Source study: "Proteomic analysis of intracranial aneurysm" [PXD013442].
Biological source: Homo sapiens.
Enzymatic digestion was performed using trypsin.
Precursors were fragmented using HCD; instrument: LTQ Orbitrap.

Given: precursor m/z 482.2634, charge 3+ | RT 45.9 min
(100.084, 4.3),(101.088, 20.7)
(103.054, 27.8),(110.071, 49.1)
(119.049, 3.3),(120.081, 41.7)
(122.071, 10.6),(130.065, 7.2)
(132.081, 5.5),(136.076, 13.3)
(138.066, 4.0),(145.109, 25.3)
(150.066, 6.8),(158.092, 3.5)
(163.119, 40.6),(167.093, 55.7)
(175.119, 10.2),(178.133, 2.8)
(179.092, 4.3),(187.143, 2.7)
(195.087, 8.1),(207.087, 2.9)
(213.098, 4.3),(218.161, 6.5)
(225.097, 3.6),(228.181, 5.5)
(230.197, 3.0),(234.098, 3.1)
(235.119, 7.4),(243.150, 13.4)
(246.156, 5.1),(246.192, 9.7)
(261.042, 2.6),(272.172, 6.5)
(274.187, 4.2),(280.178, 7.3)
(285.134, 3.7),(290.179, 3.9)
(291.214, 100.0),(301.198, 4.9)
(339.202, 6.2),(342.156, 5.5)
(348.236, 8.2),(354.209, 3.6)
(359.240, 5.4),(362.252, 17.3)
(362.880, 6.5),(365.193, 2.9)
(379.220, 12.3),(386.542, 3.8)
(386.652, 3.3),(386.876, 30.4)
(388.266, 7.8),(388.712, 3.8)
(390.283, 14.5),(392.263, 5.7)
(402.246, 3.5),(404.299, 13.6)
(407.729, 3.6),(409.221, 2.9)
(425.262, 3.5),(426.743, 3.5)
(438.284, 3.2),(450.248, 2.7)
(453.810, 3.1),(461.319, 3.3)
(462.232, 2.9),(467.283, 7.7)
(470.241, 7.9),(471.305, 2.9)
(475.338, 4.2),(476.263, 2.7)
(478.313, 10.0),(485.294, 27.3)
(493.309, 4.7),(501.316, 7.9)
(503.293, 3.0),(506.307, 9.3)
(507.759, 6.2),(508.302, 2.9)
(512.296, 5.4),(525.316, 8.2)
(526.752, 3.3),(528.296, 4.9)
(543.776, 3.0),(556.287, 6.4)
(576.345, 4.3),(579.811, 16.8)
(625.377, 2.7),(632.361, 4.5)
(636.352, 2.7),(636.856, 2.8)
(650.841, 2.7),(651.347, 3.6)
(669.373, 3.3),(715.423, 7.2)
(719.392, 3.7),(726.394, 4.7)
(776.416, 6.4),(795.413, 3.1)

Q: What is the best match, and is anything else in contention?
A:
1) [iTRAQ4plex]-TLFYGSFH[Carbamidomethyl]K[iTRAQ4plex] | good

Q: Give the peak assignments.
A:
m/z 110.07: H immonium
m/z 120.08: F immonium
m/z 136.08: Y immonium
m/z 145.11: intact tag
m/z 218.16: a1
m/z 243.15: y2^2
m/z 246.16: b1
m/z 274.19: y1-NH3
m/z 291.21: y1
m/z 359.24: b2
m/z 388.71: y5^2
m/z 467.28: y2-H2O
m/z 470.24: y6^2
m/z 476.26: parent-H2O^3
m/z 478.31: a3
m/z 485.29: y2
m/z 506.31: b3
m/z 543.78: y7^2
m/z 632.36: y3
m/z 669.37: b4
m/z 719.39: y4
m/z 726.39: b5
m/z 776.42: y5
m/z 795.41: b6-H2O

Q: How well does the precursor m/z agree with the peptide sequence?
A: Error -4.9 ppm vs. calculated m/z 482.2657.

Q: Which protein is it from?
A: Collagen alpha-1(XII) chain (COL12A1, Q99715), residues 2642 to 2650.

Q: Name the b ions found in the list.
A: b1, b2, b3, b4 and b5.